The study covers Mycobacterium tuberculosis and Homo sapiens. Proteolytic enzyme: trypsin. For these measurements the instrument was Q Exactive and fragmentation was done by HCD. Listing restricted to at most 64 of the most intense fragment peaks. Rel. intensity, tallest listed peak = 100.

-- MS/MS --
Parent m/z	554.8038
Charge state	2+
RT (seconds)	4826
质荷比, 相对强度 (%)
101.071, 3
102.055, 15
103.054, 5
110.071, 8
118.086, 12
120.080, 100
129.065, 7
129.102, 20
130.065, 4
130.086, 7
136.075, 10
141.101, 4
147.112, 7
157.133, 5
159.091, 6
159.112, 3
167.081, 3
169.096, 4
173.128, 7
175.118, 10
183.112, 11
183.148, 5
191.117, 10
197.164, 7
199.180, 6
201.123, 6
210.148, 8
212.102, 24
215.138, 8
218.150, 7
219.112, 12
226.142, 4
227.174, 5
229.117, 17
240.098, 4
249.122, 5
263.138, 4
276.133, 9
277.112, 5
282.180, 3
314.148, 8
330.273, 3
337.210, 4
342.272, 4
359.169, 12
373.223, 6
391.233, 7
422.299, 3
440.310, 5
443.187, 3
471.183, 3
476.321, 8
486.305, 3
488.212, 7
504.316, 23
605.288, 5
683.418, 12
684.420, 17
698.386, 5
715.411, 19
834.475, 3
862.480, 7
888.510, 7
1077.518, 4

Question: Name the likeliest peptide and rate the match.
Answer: KYVLPNFEV [secure]

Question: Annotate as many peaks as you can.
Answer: 120.080: immonium F, 504.316: b4, 715.411: b6, 229.117: y2-18, 102.055: immonium E, 118.086: y1, 359.169: int(PNF), 136.075: immonium Y, 476.321: a4, 862.480: b7, 488.212: int(PNFE), 391.233: b3, 373.223: b3-18, 605.288: y5, 698.386: b6-17, 486.305: b4-18

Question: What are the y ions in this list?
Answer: y1 and y5.

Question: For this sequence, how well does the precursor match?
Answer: By calculation the m/z is 554.8055, which means an error of -3.1 ppm.

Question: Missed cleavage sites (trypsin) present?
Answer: The missed-cleavage count is 1, with no cut after K1.

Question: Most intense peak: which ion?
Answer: What appears at m/z 120.080 is immonium F, namely the immonium ion of phenylalanine.